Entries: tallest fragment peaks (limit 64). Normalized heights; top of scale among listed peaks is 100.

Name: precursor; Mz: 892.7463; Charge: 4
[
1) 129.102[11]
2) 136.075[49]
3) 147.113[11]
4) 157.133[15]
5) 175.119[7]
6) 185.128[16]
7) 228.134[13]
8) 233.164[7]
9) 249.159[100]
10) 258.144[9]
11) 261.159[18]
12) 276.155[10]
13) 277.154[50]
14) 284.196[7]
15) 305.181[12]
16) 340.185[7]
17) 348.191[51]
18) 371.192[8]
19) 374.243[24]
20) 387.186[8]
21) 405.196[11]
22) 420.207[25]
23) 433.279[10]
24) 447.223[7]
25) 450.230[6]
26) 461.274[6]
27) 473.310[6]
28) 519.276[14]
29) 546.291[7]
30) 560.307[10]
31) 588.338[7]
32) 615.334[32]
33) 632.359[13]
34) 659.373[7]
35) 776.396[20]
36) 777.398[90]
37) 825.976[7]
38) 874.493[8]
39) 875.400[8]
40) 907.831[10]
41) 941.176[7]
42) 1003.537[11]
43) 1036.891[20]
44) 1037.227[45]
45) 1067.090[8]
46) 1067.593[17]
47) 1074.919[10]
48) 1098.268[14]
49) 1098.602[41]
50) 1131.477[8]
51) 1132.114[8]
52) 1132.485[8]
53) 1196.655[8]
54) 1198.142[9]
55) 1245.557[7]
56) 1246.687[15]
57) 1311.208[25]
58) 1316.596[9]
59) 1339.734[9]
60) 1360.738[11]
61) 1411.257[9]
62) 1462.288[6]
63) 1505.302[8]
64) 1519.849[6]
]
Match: YIAIVSTTVETKEPEKEIRPALELLEPIEQ[Deamidated]K
Estimated probability: 0.90
Mods: deamidation on Q30 | Formula: C161H267N37O53 | Calculated monoisotopic mass: 3566.9335 Da | Precursor error: +6.3 ppm | Bond coverage: 9 of 30 | From protein: Rab GDP dissociation inhibitor beta (GDI2, P50395) | Protein positions: 349-379 | Protein's organism: Homo sapiens | Precursor neutral mass: 3566.956 Da | Residues the ladder does not order: Y1-I2, S6-E13, P14-E26, P27-I28
Fragment ions:
[
1) 129.102[11] y1-H2O
2) 136.075[49] imm Y
3) 147.113[11] y1
4) 157.133[15] ?
5) 175.119[7] ?
6) 185.128[16] ?
7) 228.134[13] ?
8) 233.164[7] ?
9) 249.159[100] a2
10) 258.144[9] y2-H2O
11) 261.159[18] ?
12) 276.155[10] y2
13) 277.154[50] b2
14) 284.196[7] internal AIV
15) 305.181[12] ?
16) 340.185[7] internal LEP
17) 348.191[51] b3
18) 371.192[8] ?
19) 374.243[24] ?
20) 387.186[8] y3-H2O
21) 405.196[11] y3
22) 420.207[25] ?
23) 433.279[10] a4
24) 447.223[7] ?
25) 450.230[6] ?
26) 461.274[6] b4
27) 473.310[6] ?
28) 519.276[14] ?
29) 546.291[7] ?
30) 560.307[10] ?
31) 588.338[7] ?
32) 615.334[32] y5
33) 632.359[13] ?
34) 659.373[7] ?
35) 776.396[20] ?
36) 777.398[90] ?
37) 825.976[7] ?
38) 874.493[8] ?
39) 875.400[8] ?
40) 907.831[10] ?
41) 941.176[7] ?
42) 1003.537[11] y26³⁺
43) 1036.891[20] ?
44) 1037.227[45] ?
45) 1067.090[8] y18²⁺
46) 1067.593[17] y18²⁺ iso1
47) 1074.919[10] ?
48) 1098.268[14] b29³⁺
49) 1098.602[41] b29³⁺ iso1
50) 1131.477[8] ?
51) 1132.114[8] ?
52) 1132.485[8] ?
53) 1196.655[8] ?
54) 1198.142[9] ?
55) 1245.557[7] ?
56) 1246.687[15] ?
57) 1311.208[25] ?
58) 1316.596[9] ?
59) 1339.734[9] ?
60) 1360.738[11] ?
61) 1411.257[9] ?
62) 1462.288[6] ?
63) 1505.302[8] ?
64) 1519.849[6] ?
]

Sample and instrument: The biological source of the sample is Homo sapiens. The sample: clinical group: histologically normal; time: fetal; material: testis; extract: basic reversed-phase peptide fractionation; method: basic reversed-phase fractionation, LTQ Orbitrap Elite; fraction: 28. Digestion was done with trypsin. Ions fragmented via HCD.